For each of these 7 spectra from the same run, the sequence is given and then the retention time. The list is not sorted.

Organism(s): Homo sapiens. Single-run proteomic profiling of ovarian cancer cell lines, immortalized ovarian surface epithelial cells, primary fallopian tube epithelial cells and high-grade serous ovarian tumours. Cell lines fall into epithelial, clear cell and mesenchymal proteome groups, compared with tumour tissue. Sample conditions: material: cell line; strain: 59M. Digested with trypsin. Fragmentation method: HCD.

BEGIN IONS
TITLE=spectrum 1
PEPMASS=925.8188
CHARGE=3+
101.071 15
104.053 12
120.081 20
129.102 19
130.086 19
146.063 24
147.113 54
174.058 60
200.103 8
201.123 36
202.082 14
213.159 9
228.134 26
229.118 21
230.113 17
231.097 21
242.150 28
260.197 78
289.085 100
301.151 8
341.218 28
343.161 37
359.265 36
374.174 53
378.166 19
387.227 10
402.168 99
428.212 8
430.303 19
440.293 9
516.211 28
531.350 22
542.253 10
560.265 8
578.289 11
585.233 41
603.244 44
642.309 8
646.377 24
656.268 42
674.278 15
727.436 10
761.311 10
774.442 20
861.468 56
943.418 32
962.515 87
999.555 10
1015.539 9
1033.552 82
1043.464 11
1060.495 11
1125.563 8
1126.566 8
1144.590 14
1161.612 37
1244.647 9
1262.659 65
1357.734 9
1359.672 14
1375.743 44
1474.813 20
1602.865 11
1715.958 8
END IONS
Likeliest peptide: (ac)-MDLNSASTVVLQVLTQATSQDTAVLK 0.99
Matched peaks: b2 at 289.085 | b3 at 402.168 | y9 at 962.515 | y10 at 1033.552 | y2 at 260.197 | y12 at 1262.659 | b1 at 174.058 | y8 at 861.468 | y1 at 147.113 | a3 at 374.174 | b5 at 603.244 | y13 at 1375.743 | b6-18 at 656.268 | b5-18 at 585.233 | internal DLN at 343.161 | y11 at 1161.612 | y3 at 359.265 | internal TV at 201.123 | b9-18 at 943.418 | internal LQ at 242.150 | b4 at 516.211 | internal VLQ at 341.218 | internal LN at 228.134 | a1 at 146.063 | y6 at 646.377 | y5 at 531.350 | internal DL at 229.118 | y7 at 774.442 | y14 at 1474.813 | y4 at 430.303 | y1-17 at 130.086 | y1-18 at 129.102 | internal TQ at 230.113 | b6 at 674.278 | Imm-Q at 101.071 | internal NS at 202.082 | y11-17 at 1144.590 | Imm-M at 104.053 | y15 at 1602.865 | b10 at 1060.495 | b10-17 at 1043.464 | y19-17^2 at 999.555 | internal STVV at 387.227 | b7 at 761.311 | y10-18 at 1015.539 | internal VL at 213.159 | y12-18 at 1244.647 | y13-18 at 1357.734 | internal TQA at 301.151 | y16 at 1715.958 | internal QA at 200.103
Eluted at 258.2 min

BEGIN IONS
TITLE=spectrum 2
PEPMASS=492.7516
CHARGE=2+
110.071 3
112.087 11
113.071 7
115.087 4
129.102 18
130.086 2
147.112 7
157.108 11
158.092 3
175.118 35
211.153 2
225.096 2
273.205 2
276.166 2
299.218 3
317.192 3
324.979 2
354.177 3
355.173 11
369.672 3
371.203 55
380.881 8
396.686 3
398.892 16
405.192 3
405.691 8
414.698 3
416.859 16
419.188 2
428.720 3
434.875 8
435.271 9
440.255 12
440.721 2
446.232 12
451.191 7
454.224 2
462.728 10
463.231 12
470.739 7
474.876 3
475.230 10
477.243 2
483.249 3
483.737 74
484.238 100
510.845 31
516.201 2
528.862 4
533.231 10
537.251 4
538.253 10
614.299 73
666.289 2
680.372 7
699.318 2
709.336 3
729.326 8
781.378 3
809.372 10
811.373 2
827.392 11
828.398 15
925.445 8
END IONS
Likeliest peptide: RVDHSNTR 0.99
Matched peaks: p-17^2 at 484.238 | y5 at 614.299 | b3 at 371.203 | y1 at 175.118 | y7 at 828.398 | Imm-R-17 at 112.087 | y1-18 at 157.108 | b6^2 at 355.173 | y6 at 729.326 | b7^2 at 405.691 | y7^2 at 414.698 | b3-17 at 354.177 | y1-17 at 158.092 | b7-18^2 at 396.686 | b6 at 709.336 | Imm-H at 110.071 | y7-17 at 811.373 | y4 at 477.243 | y2 at 276.166 | internal HS at 225.096
Eluted at 2.5 min

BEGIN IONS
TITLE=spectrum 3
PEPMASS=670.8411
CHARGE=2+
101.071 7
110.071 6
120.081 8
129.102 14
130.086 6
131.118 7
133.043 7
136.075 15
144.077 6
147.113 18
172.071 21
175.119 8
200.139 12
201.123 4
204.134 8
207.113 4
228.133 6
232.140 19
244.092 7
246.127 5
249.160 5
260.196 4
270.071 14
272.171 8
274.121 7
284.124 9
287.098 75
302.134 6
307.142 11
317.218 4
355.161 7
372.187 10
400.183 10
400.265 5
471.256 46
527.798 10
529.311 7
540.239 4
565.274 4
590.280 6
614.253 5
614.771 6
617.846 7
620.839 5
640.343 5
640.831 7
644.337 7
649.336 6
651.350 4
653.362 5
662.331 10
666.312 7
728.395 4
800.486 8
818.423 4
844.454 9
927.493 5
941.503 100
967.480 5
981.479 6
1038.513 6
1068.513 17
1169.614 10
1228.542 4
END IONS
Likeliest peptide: (carb)-QDLPSLDEKPR 0.99
Matched peaks: y8 at 941.503 | b2 at 287.098 | y8^2 at 471.256 | b1 at 172.071 | b2-17 at 270.071 | y10 at 1169.614 | p-17^2 at 662.331 | a3 at 372.187 | y9^2 at 527.798 | b3 at 400.183 | y7 at 844.454 | y1 at 175.119 | y2 at 272.171 | y4 at 529.311 | y5 at 644.337 | Imm-Q at 101.071 | a1 at 144.077 | y3 at 400.265 | internal SL at 201.123
Eluted at 105.9 min

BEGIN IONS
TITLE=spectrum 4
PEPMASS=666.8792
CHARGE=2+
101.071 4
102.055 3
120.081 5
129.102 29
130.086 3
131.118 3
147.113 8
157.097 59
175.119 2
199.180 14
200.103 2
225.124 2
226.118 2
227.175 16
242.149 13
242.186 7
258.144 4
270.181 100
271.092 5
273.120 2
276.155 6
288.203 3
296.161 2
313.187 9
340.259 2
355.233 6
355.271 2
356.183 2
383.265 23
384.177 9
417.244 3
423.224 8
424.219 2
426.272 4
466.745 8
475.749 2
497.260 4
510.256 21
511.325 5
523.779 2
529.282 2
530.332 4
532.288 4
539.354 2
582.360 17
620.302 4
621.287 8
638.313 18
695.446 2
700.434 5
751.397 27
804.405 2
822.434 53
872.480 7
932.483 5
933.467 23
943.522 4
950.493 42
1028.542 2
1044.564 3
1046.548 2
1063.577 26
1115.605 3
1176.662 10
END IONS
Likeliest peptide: (carb)-LLLQAIQSFEK 0.99
Matched peaks: b2 at 270.181 | b1 at 157.097 | y7 at 822.434 | y8 at 950.493 | a1 at 129.102 | y6 at 751.397 | y9 at 1063.577 | b3 at 383.265 | y8-17 at 933.467 | y4 at 510.256 | y5 at 638.313 | b5 at 582.360 | internal LL at 227.175 | internal LL-28 at 199.180 | internal LQ at 242.149 | y10 at 1176.662 | internal LQA at 313.187 | y1 at 147.113 | y3 at 423.224 | y5-17 at 621.287 | y8-18^2 at 466.745 | a2 at 242.186 | y2 at 276.155 | internal LLQ at 355.233 | Imm-F at 120.081 | y8-18 at 932.483 | b4 at 511.325 | y5-18 at 620.302 | Imm-Q at 101.071 | y2-18 at 258.144 | internal LLQA at 426.272 | y9^2 at 532.288 | y1-17 at 130.086 | Imm-E at 102.055 | y8^2 at 475.749 | internal QA at 200.103 | y9-17 at 1046.548 | a3 at 355.271 | y9-17^2 at 523.779 | b6 at 695.446
Eluted at 255.5 min

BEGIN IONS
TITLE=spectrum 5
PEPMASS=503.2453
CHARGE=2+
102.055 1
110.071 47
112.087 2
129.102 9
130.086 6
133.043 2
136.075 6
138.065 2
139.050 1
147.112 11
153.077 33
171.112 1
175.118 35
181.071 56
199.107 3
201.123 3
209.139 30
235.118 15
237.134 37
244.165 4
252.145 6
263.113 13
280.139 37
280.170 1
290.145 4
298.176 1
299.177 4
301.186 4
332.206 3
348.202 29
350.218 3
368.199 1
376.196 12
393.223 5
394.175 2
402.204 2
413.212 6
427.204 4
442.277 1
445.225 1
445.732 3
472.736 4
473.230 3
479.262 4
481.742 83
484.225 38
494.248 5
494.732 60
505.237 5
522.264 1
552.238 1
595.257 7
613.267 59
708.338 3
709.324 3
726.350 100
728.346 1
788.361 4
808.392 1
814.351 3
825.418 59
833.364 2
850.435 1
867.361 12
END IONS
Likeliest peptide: (carb)-HVLEGHDR 0.99
Matched peaks: y6 at 726.350 | p-17^2 at 494.732 | y7 at 825.418 | y5 at 613.267 | b1 at 181.071 | Imm-H at 110.071 | y4 at 484.225 | b2 at 280.139 | y1 at 175.118 | a1 at 153.077 | y5-18 at 595.257 | a2 at 252.145 | y7^2 at 413.212 | b3 at 393.223 | y2 at 290.145 | y3 at 427.204 | y6-18 at 708.338 | y6-17 at 709.324 | Imm-R-17 at 112.087 | Imm-E at 102.055 | y7-17 at 808.392 | b4 at 522.264
Eluted at 27.6 min

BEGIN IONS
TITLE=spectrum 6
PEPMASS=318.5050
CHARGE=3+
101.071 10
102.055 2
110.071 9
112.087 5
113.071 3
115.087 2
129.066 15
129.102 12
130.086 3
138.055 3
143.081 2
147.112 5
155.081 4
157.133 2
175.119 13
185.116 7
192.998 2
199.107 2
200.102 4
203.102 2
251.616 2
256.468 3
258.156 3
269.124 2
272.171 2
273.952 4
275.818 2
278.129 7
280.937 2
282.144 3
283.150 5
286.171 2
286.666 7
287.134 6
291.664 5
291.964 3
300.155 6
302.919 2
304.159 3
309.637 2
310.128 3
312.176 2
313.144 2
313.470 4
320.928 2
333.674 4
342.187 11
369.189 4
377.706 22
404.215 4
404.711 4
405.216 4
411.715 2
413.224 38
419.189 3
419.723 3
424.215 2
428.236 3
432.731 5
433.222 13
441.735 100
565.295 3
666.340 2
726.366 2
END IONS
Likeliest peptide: AGAATHNRR 0.99
Matched peaks: y8^2 at 441.735 | y7^2 at 413.224 | y6^2 at 377.706 | b2 at 129.066 | y8-17^2 at 433.222 | y1 at 175.119 | y5^2 at 342.187 | a2 at 101.071 | Imm-H at 110.071 | y4^2 at 291.664 | Imm-R-17 at 112.087 | y4-17^2 at 283.150 | y8-18^2 at 432.731 | b3 at 200.102 | y6-17^2 at 369.189 | y7-17^2 at 404.711 | y7-18^2 at 404.215 | y5-17^2 at 333.674 | y4-17 at 565.295 | y3-17 at 428.236 | internal AA-28 at 115.087 | y5-17 at 666.340 | internal AA at 143.081 | y7^3 at 275.818
Eluted at 0.2 min

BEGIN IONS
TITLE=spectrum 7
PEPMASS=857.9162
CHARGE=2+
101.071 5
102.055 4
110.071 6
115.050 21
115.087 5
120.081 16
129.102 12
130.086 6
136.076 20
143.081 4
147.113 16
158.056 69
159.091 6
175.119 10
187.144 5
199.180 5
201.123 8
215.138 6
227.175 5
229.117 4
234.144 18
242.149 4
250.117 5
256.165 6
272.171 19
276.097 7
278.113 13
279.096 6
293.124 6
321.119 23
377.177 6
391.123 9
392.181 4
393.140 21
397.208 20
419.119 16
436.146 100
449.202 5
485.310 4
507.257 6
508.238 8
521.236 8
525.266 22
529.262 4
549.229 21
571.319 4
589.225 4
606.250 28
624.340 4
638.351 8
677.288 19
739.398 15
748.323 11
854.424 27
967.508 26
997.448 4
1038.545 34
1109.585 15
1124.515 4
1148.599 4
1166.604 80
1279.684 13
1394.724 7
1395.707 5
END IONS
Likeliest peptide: (carb)-NYDIGAALDTIQYSK 0.99
Matched peaks: b3 at 436.146 | y11 at 1166.604 | b1 at 158.056 | y9 at 1038.545 | b5 at 606.250 | y7 at 854.424 | y8 at 967.508 | b2 at 321.119 | y4 at 525.266 | b4 at 549.229 | y3 at 397.208 | Imm-Y at 136.076 | b6 at 677.288 | y2 at 234.144 | b3-17 at 419.119 | y1 at 147.113 | y10 at 1109.585 | y6 at 739.398 | y12 at 1279.684 | y1-18 at 129.102 | b7 at 748.323 | y4-17 at 508.238 | a4 at 521.236 | y5 at 638.351 | internal DI-28 at 201.123 | y13 at 1394.724 | internal YD at 279.096 | y1-17 at 130.086 | internal TI at 215.138 | a2 at 293.124 | internal AAL at 256.165 | y4-18 at 507.257 | internal AA-28 at 115.087 | internal TI-28 at 187.144 | internal YDIG at 449.202 | Imm-Q at 101.071 | internal AA at 143.081 | internal DI at 229.117 | b5-17 at 589.225 | y11-18 at 1148.599 | internal YDI at 392.181 | internal IQ at 242.149
Eluted at 221.3 min